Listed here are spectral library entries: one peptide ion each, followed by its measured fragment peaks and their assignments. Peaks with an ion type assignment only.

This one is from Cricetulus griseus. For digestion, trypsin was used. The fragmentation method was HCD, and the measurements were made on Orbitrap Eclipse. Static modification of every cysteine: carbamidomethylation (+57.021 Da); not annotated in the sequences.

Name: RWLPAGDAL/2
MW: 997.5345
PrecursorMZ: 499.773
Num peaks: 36
112.087 2 Imm-R-17
129.114 3 a1
132.102 42 y1
141.102 4 PA-28 internal
159.076 3 DA-28 internal
159.091 3 Imm-W
169.097 3 PA internal
173.056 2 GD internal
183.149 2 LP-28 internal
185.128 4 y2-18
187.071 5 DA internal
203.139 15 y2
211.146 2 LP internal
226.118 4 PAG internal
244.092 3 AGD internal
277.164 11 b4^2+
312.684 3 b5^2+
341.147 21 PAGD internal
341.194 3 b6^2+
343.185 4 b2
357.176 2 y4-18
398.710 2 b7^2+
399.212 2 b7^2+ iso1
412.180 7 PAGDA internal
428.275 12 a3
456.271 45 b3
490.765 3 parent-18^2+
525.267 5 y6-18
543.275 8 y6
596.364 5 a5
624.360 14 b5
681.383 11 b6
779.383 4 b7-17
796.408 100 b7
839.445 4 a8
867.445 32 b8
Est. probability: 0.99

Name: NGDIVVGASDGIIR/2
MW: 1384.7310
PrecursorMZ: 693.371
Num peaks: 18
172.071 42 b2
175.119 17 y1
216.097 10 GAS internal
287.098 65 b3
372.189 10 a4
400.181 26 b4
458.311 20 y4
482.227 16 b5-17
499.251 14 b5
636.344 10 y13^2+
655.341 15 b7
660.371 9 y6
731.399 16 y7
788.424 100 y8
796.380 10 b9-17
887.492 100 y9
986.560 59 y10
1099.642 14 y11
Est. probability: 0.99